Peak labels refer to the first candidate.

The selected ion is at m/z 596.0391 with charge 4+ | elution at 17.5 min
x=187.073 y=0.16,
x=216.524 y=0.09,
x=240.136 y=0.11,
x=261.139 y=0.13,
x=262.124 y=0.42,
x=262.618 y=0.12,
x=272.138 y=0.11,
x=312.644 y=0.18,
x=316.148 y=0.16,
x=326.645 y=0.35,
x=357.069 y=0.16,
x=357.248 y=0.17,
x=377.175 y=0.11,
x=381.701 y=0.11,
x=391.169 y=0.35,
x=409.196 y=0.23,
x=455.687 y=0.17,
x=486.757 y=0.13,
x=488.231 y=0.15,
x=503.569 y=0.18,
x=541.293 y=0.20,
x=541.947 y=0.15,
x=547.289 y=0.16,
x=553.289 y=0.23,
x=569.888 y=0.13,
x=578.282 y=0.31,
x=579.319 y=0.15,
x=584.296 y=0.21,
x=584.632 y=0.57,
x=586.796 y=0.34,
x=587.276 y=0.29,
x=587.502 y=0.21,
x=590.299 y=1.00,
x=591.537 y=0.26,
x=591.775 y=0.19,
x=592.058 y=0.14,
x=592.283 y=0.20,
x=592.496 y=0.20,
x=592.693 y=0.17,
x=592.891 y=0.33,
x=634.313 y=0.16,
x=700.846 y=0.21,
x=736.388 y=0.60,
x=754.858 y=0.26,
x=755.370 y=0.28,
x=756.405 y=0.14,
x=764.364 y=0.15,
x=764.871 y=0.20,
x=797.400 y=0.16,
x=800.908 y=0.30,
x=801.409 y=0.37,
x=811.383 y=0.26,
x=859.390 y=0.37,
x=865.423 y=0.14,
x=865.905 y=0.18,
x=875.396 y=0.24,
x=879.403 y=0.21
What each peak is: 357.248: y3; 736.388: y13++; 800.908: y14++; 865.423: y15++; 272.138: b2; 409.196: b3; 262.124: b4++; 326.645: b5++; 391.169: b6++; 455.687: b7++; 875.396: b15-H2O++; 591.537: precursor-H2O++++; 591.775: precursor-NH3++++; 801.409: y14++ 13C
Peptide candidates:
#1 RDHNEEEGEETGLRDEKPIK | very likely, 90%
PTMs: none; Formula: C97H157N31O39; Calculated monoisotopic mass: 2380.1255 Da; Bond coverage: 7 of 19; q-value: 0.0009; Taxon: Homo sapiens; Order taken from the database: R1-D2, G8-K17, P18-K20

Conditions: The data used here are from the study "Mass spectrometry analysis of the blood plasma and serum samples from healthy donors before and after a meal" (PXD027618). Organism of origin: Homo sapiens. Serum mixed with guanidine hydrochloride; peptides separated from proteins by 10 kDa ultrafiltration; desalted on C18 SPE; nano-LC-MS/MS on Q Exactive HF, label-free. The sample: material: blood serum; clinical group: healthy; extract: endogenous peptides (below 10 kDa ultrafiltrate, C18 desalted). Sample preparation did not include digestion with a protease. Instrument for these spectra: Q Exactive HF.